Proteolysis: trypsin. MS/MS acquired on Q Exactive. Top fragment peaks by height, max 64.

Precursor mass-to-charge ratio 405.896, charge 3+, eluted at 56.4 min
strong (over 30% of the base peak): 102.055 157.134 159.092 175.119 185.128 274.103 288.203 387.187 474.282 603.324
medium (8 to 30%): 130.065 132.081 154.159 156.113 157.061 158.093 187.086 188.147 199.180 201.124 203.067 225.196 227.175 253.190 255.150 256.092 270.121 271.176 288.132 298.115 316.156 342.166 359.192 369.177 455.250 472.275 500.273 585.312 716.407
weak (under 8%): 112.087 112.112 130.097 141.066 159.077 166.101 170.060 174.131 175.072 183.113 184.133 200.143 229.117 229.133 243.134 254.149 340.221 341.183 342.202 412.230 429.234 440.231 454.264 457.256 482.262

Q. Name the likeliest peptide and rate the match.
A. LASDLLEWIR (99%)

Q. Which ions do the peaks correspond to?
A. y1 (175.119) | y4 (603.324) | y3 (474.282) | b2 (185.128) | imm(W) (159.092) | b4 (387.187) | int. ASD (274.103) | a2 (157.134) | y2 (288.203) | imm(E) (102.055) | y4-H2O (585.312) | y2-NH3 (271.176) | int. ASD-H2O (256.092) | y1-NH3 (158.093) | int. LL (227.175) | b4-H2O (369.177) | a4 (359.192) | a5 (472.275) | int. DL-CO (201.124) | int. LL-CO (199.180) | y5 (716.407) | int. SD (203.067) | b5 (500.273) | y3-NH3 (457.256) | int. SDLL (429.234) | int. DL (229.117) | imm(R-NH3) (112.087) | y3-NH3++ (229.133) | int. DLL (342.202) | int. AS-H2O (141.066) | int. AS (159.077) | int. LE (243.134) | b3-H2O (254.149) | int. SD-CO (175.072) | b5-H2O (482.262)

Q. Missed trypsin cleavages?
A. No missed sites.

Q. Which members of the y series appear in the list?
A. y1, y2, y3, y4 and y5.

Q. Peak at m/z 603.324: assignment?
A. For m/z 603.324, the assignment is y4: the last 4 residues (EWIR), charge 1+.

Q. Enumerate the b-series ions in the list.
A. b2, b4 and b5.